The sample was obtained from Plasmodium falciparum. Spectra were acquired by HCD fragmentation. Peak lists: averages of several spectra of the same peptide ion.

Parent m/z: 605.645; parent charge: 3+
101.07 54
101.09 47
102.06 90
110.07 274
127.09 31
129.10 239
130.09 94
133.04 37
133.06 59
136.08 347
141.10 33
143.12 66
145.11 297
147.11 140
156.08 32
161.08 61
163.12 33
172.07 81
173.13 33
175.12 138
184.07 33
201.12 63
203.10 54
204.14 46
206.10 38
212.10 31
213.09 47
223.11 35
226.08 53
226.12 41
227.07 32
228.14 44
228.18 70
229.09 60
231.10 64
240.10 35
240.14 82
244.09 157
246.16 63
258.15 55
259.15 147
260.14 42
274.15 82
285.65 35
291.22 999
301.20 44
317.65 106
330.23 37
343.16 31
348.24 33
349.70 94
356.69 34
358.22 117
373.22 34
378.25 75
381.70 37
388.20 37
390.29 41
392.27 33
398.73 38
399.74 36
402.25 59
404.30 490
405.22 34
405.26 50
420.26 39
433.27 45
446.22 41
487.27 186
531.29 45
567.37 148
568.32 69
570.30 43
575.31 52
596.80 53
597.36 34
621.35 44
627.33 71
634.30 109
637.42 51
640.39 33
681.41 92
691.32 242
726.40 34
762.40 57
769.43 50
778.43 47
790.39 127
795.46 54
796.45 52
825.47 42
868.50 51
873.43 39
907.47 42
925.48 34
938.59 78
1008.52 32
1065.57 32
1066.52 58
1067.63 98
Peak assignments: 291.22 (y1 +K[iTRAQ4plex]), 404.30 (y2 +I), 567.37 (y3 +Y), 681.41 (y4 +N), 795.46 (y5 +N), 259.15 (b1 +[iTRAQ4plex]-N), 358.22 (b2 +V), 487.27 (b3 +E), 634.30 (b4 +M[Oxidation]), 691.32 (b5 +G), 790.39 (b6 +V), 778.43 (y5-NH3), 907.47 (y6-NH3), 1008.52 (y7-NH3), 570.30 (b4-CH4SO), 627.33 (b5-CH4SO), 726.40 (b6-CH4SO), 873.43 (b7-H2O), 330.23 (a2), 762.40 (a6), 240.14 (internal GVT-H2O), 258.15 (internal GVT), 102.06 (immonium E), 136.08 (immonium Y), 145.11 (cleaved tag), 796.45 (y5 13C)
Assignment: [iTRAQ4plex]-NVEM[Oxidation]GVTENNYIK[iTRAQ4plex], near certain, 99%
Molecular formula: C72[13C]6H127N19[15N]2O26S | Theoretical neutral mass: 1813.9124 Da | Intensity explained: 48% | Cleavages seen: 11 of 12